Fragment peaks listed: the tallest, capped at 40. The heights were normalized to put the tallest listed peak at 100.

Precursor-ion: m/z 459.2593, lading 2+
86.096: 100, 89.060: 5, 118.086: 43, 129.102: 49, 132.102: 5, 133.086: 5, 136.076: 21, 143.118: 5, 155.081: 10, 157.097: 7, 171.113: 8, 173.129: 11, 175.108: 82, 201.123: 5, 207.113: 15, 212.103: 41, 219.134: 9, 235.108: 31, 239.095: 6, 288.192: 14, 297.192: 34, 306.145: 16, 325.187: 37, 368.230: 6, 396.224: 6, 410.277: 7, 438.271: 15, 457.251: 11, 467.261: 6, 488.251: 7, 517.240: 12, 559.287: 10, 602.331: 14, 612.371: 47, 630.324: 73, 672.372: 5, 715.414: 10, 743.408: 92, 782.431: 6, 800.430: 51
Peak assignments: 86.096: imm(L/I), 118.086: y1, 136.076: imm(Y), 143.118: GL-CO internal, 155.081: PG internal, 157.097: y2-H2O, 171.113: GL internal, 175.108: y2, 207.113: a2, 212.103: PGG internal, 235.108: b2, 288.192: y3, 306.145: b3, 325.187: PGGL internal, 438.271: PGGLI internal, 517.240: b6, 602.331: a7, 612.371: y7, 630.324: b7, 715.414: a8, 743.408: b8, 800.430: b9
Proposed peptide: YAAPGGLIGV
Probability correct: 0.99
Lower-ranked matches: -
Elemental formula: C43H68N10O12; Matched intensity: 79%; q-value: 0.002; Measured neutral mass: 916.504 Da

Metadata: Sample: Homo sapiens. Digestion: none; peptides measured without protease treatment. MS instrument: Orbitrap Fusion.